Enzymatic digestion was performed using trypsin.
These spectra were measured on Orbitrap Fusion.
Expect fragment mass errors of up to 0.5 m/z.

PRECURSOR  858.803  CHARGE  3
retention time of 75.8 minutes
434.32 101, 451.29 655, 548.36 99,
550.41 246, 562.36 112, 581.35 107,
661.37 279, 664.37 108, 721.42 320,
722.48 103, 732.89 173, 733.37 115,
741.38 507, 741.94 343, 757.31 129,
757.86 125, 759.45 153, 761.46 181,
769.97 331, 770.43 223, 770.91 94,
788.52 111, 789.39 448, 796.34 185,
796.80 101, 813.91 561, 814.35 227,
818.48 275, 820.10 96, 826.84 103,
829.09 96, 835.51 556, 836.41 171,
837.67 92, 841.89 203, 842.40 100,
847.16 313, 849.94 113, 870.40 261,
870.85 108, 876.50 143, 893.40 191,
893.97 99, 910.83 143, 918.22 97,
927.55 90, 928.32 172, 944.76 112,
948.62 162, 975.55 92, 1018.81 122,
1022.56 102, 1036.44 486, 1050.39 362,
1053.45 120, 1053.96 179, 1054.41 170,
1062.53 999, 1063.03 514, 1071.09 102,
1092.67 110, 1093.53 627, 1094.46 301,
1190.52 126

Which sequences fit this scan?
1. (+304.21)-EQVQSC(+57.02)GPPPELLNGNVK(+304.21)	high

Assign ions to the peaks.
451.29: y1 | 550.41: y2 | 664.37: y3 | 721.42: y4 | 835.51: y5 | 948.62: y6 | 741.38: y11++ | 769.97: y12++ | 849.94: y13++ | 893.40: y14++ | 1071.09: y17++ | 562.36: b2 | 661.37: b3 | 789.39: b4 | 876.50: b5 | 1036.44: b6 | 1093.53: b7 | 1190.52: b8 | 757.31: b11++ | 813.91: b12++ | 870.40: b13++ | 927.55: b14++ | 1062.53: b17++ | 818.48: y5-NH3 | 434.32: b1 or y1-NH3 | 722.48: y4 iso1 | 836.41: y5 iso1 | 1094.46: b7 iso1

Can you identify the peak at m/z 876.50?
m/z 876.50 represents b5, namely the first 5 residues (EQVQS), charge 1+.

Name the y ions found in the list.
y1, y2, y3, y4, y5, y6, y11, y12, y13, y14 and y17.